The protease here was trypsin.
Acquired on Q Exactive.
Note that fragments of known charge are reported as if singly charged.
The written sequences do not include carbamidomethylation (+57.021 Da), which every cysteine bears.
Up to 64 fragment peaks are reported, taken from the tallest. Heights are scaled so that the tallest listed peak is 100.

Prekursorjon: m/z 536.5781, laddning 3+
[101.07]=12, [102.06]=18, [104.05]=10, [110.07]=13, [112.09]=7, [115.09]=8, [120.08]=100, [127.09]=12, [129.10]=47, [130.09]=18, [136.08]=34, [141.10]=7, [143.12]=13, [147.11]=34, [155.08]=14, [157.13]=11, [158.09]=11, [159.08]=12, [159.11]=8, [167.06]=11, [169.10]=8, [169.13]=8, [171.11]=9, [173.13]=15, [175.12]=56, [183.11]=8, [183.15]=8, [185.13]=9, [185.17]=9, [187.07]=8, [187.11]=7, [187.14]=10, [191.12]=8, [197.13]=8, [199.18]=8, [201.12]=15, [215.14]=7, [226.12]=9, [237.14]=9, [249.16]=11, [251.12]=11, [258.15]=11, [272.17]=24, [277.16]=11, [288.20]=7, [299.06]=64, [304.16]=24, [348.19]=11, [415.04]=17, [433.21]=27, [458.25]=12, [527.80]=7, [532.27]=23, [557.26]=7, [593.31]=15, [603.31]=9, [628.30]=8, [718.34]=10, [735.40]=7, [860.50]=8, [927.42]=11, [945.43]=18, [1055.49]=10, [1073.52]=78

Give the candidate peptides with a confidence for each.
#1 [+42.0106]-ADKEAAFDDAVEER, probability 95%

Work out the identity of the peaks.
102.06 = imm(E), 112.09 = imm(R-NH3), 120.08 = imm(F), 158.09 = y1-NH3, 175.12 = y1, 304.16 = y2, 433.21 = y3, 532.27 = y4, 557.26 = b5, 603.31 = y5, 628.30 = b6, 718.34 = y6

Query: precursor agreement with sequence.
Theoretical m/z 536.5776; mass error +0.9 ppm.

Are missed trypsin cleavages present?
After K3; 1 in total.